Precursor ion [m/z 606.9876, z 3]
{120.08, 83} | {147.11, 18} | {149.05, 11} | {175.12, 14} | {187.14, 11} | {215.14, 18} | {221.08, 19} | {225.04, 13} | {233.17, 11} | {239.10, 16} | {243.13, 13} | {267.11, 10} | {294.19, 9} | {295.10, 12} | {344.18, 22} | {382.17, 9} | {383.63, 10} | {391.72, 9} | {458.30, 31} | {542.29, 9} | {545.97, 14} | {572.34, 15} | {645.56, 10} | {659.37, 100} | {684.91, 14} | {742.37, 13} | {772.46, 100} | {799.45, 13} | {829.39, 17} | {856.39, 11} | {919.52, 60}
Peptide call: IETIEQDAFLSNPTLK [99%]
Modifications: none
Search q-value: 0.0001
Protein: Toll-like receptor 6 (LOC113498112, A0A7E5VZU5)
Position in protein: 519-534
Species: Trichoplusia ni
Peak labels: 120.08 [imm F]; 147.11 [y1]; 215.14 [a2]; 243.13 [b2]; 344.18 [b3]; 458.30 [y4]; 572.34 [y5]; 659.37 [y6]; 772.46 [y7]; 829.39 [b7]; 919.52 [y8]

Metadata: Species listed for the study: Spodoptera frugiperda and Trichoplusia ni. The sample: strain: High Five; material: cells; extract: tryptic peptides, high pH reversed-phase prefractionated; method: MaxQuant Andromeda peak list, HCD FTMS. The proteins underwent trypsin digestion. Note that fragments of known charge are reported as if singly charged.